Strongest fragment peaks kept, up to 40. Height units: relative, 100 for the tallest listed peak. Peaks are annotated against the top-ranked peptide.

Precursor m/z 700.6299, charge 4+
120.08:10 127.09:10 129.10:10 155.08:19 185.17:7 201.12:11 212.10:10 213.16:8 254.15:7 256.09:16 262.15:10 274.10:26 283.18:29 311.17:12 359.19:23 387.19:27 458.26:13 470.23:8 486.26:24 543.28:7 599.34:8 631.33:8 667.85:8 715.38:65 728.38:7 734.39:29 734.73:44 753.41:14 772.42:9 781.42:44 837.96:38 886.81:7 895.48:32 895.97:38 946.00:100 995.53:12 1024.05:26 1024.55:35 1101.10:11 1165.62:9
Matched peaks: {"262.15": "y2 +SR", "667.85": "y11(2+)", "781.42": "y14(2+) +GGL", "837.96": "y15(2+) +L", "895.48": "y16(2+) +D", "946.00": "y17(2+) +T", "995.53": "y18(2+) +V", "1024.05": "y19(2+) +G", "715.38": "y20(3+) +P", "1101.10": "y21(2+) +G", "734.39": "y21(3+)", "274.10": "b3 +GTD", "387.19": "b4 +I", "486.26": "b5 +V", "599.34": "b6 +L", "753.41": "b8 +GP", "772.42": "y14-18(2+)", "256.09": "b3-18", "359.19": "a4", "458.26": "a5", "127.09": "internal GP-28", "155.08": "internal GP", "185.17": "internal IV-28", "201.12": "internal VT", "212.10": "internal GPG", "213.16": "internal IV", "254.15": "internal PGV", "311.17": "internal GPGV", "470.23": "internal PGVTD", "734.73": "y21(3+)+i", "895.97": "y16(2+)+i", "1024.55": "y19(2+)+i"}
Interpretation: GTDIVLGPGVTDLGGLHILGTERHESR (0.99)
Modified residues: none
Monoisotopic mass: 2798.4675 Da
Matched intensity: 90%
From protein: Protein translocase subunit SecA (secA, A0A4P6HRF0)
Position in protein: 492-518
Residues whose order the peaks leave open: G1-D3, G14-L16, H17-E25, S26-R27

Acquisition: The sample: material: cells; genotype: wild type; treatment: electron donor: ethanol; dose: 20 mM; medium: sulfate basal medium with cobalt and vitamin B12; time: mid-exponential phase. The digestion used trypsin. Fragment spectra were generated by HCD and measured on Orbitrap Exploris 480.